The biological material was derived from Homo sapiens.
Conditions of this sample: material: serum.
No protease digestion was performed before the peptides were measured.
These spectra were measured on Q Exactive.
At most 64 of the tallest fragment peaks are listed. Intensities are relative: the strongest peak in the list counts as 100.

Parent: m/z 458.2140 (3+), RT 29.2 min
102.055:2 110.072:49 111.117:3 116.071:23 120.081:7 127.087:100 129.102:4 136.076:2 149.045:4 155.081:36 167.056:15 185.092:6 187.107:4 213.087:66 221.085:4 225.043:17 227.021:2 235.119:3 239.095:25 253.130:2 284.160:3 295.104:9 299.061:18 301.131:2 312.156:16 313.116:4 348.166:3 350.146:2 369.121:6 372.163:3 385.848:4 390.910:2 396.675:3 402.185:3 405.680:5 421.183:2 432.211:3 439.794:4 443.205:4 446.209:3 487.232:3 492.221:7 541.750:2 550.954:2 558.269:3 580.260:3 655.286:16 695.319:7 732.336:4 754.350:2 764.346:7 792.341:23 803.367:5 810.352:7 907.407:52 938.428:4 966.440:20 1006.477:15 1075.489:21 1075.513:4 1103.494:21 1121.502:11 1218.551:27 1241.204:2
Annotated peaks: 116.07 [y1]; 253.13 [y2]; 487.23 [y4]; 558.27 [y5]; 695.32 [y6]; 348.17 [y6²⁺]; 810.35 [y7]; 405.68 [y7²⁺]; 907.41 [y8]; 1006.48 [y9]; 1121.50 [y10]; 1218.55 [y11]; 155.08 [b2]; 235.12 [y2-H2O]; 792.34 [y7-H2O]; 396.68 [y7-H2O²⁺]; 1103.49 [y10-H2O]; 127.09 [a2]; 185.09 [PD-CO internal]; 213.09 [PD internal]; 301.13 [YH internal]; 312.16 [PDV internal]; 350.15 [PDH internal]; 421.18 [PDHA internal]; 443.21 [HAAY internal]; 492.22 [PDHAA internal]; 655.29 [PDHAAY internal]; 110.07 [imm. H]; 136.08 [imm. Y]
Potential peptides:
* GPPDVPDHAAYHP (very strong, 99%)
Molecular formula: C62H85N17O19; Theoretical neutral mass: 1371.6208 Da; Explained intensity: 69%; Cleavages seen: 10 of 12; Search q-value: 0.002; Species: Homo sapiens; Observed mass: 1371.620 Da; Residues whose order the peaks leave open: G1-P2, A10-Y11